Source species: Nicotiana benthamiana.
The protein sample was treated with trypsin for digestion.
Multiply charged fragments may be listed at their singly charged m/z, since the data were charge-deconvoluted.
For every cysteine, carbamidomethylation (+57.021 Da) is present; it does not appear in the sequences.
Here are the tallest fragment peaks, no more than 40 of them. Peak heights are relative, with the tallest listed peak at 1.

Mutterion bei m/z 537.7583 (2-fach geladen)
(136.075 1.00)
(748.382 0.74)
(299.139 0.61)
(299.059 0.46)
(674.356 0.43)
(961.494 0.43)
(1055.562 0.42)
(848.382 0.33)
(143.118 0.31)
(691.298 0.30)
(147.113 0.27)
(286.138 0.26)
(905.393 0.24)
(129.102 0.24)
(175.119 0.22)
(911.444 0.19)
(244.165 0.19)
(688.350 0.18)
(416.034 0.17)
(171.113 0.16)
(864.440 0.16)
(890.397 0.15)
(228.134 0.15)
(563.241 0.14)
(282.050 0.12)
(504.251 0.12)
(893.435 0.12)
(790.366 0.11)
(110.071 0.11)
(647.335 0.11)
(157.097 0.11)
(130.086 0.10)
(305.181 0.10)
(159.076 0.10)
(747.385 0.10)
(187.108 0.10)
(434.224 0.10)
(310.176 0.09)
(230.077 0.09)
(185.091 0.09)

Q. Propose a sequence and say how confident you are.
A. YYTNVETGK (0.99)

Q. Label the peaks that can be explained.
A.
136.075 → imm(Y)
748.382 → y7
299.139 → a2
147.113 → y1
129.102 → y1-H2O
911.444 → y8
893.435 → y8-H2O
647.335 → y6
130.086 → y1-NH3
305.181 → y3
187.108 → y2-NH3
434.224 → y4

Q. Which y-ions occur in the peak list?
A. y1, y3, y4, y6, y7 and y8.

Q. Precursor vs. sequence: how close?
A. The calculated m/z equals 537.7587; accordingly, the error equals -0.8 ppm.